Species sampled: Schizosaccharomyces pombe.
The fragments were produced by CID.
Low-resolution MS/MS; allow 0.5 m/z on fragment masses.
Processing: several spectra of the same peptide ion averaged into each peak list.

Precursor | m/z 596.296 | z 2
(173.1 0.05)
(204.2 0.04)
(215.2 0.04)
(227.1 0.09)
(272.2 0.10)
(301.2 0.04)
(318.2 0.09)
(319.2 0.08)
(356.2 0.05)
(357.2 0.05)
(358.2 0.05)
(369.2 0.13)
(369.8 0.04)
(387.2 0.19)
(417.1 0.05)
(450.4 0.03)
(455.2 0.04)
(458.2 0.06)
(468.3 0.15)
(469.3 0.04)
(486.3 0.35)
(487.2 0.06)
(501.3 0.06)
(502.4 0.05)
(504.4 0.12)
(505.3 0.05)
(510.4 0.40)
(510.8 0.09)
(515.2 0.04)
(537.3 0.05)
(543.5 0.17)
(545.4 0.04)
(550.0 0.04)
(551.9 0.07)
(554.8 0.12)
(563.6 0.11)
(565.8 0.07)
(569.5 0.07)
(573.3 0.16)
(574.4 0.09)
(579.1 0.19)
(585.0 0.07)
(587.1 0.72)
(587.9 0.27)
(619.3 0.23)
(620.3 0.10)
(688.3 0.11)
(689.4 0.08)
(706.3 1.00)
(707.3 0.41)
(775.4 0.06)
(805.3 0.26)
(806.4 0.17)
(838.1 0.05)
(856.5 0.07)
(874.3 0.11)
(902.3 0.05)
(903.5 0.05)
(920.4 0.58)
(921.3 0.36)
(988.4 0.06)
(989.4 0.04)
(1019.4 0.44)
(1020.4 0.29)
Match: TAVDVSDSVNGK
Match probability: 0.99
Could also be: -
Modifications: none
Formula: C48H82N14O21
Calculated mass: 1190.5779 Da
Protein: Probable peptidyl-prolyl cis-trans isomerase C27F1.06c (SPAC27F1.06c, Q10175)
Protein positions: 217-228
Taxon: Schizosaccharomyces pombe
Stretches of unproven order: T1-A2, G11-K12
What each peak is: y2 204.2, y3 318.2, y4 417.1, y5 504.4, y6 619.3, y7 706.3, y8 805.3, y9 920.4, y10 1019.4, y10++ 510.4, b2 173.1, b3 272.2, b4 387.2, b5 486.3, b6 573.3, b7 688.3, b8 775.4, b9 874.3, b10 988.4, b4-H2O 369.2, b5-H2O 468.3, b9-H2O 856.5, a5 458.2, precursor-H2O++ 587.1, b5-H2O iso1 469.3, y5 iso1 505.3, y6 iso1 620.3, y7 iso1 707.3, y8 iso1 806.4, y9 iso1 921.3, b10 iso1 989.4, y10 iso1 1020.4